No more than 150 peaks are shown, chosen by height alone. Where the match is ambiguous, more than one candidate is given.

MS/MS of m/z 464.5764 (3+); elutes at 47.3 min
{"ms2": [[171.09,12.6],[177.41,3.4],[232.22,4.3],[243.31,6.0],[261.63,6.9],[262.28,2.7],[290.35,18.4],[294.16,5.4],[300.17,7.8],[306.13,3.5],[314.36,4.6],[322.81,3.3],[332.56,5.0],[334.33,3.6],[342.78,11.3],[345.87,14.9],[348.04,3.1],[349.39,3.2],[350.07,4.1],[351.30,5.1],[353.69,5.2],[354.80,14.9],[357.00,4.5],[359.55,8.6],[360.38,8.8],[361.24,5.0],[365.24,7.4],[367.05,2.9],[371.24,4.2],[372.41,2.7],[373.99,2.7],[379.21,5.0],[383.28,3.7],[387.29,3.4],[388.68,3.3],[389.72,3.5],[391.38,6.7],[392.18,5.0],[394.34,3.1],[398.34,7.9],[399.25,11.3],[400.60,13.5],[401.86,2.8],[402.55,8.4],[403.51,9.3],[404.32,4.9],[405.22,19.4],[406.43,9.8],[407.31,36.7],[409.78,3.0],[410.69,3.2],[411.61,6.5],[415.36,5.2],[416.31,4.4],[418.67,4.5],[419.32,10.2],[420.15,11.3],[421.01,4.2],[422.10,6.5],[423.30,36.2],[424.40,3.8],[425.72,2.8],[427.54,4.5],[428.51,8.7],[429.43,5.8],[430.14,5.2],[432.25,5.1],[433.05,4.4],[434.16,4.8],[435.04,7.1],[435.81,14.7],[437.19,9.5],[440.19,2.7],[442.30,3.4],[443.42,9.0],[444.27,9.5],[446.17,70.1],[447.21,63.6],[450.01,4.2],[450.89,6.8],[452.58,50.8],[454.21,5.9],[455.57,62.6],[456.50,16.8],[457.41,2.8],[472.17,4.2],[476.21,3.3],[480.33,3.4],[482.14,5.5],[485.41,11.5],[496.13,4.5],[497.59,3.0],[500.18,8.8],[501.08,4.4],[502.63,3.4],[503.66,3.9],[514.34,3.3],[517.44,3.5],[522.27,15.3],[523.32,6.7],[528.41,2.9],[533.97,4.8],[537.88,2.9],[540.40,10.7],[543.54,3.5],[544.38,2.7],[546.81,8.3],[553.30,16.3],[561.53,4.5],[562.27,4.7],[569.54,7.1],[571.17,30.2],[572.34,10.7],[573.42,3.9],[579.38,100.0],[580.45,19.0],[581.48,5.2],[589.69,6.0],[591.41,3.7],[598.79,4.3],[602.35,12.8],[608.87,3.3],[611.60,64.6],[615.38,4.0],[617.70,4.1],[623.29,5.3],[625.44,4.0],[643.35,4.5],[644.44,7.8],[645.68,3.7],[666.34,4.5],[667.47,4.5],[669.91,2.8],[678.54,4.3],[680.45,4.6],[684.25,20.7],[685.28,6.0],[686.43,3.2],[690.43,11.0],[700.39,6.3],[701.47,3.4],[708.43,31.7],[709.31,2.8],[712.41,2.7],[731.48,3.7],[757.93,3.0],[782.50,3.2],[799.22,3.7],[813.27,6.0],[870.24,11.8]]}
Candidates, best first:
- AVEVTALEGVEM(ox)K (very strong, 99%)
Modified residues: oxidation on M12
Molecular formula: C59H102N14O22S
Calculated monoisotopic mass: 1390.7014 Da
Intensity explained: 38%
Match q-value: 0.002
Order taken from the database: A1-V2, M12-K13
Fragment ions:
294.16 y2
423.30 y3
522.27 y4
579.38 y5
290.35 y5++
708.43 y6
354.80 y6++
546.81 y10++
611.60 y11++
171.09 b2
300.17 b3
399.25 b4
500.18 b5
571.17 b6
684.25 b7
342.78 b7++
407.31 b8++
435.81 b9++
485.41 b10++
405.22 y3-H2O
553.30 b6-H2O
424.40 y3 M+1
523.32 y4 M+1
572.34 b6 M+1
580.45 y5 M+1
685.28 b7 M+1
709.31 y6 M+1

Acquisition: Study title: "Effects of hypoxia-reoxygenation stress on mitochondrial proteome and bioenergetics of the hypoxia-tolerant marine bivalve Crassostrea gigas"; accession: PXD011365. Taxonomy: Magallana gigas. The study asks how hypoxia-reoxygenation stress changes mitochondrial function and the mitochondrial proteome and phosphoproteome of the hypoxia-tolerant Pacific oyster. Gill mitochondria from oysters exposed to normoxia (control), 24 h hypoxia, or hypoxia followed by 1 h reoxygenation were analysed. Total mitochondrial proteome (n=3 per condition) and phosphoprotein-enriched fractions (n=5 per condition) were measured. The sample: material: gill mitochondria. Protein cleavage by trypsin. Fragmentation: CID. Expect fragment mass errors of up to 0.5 m/z.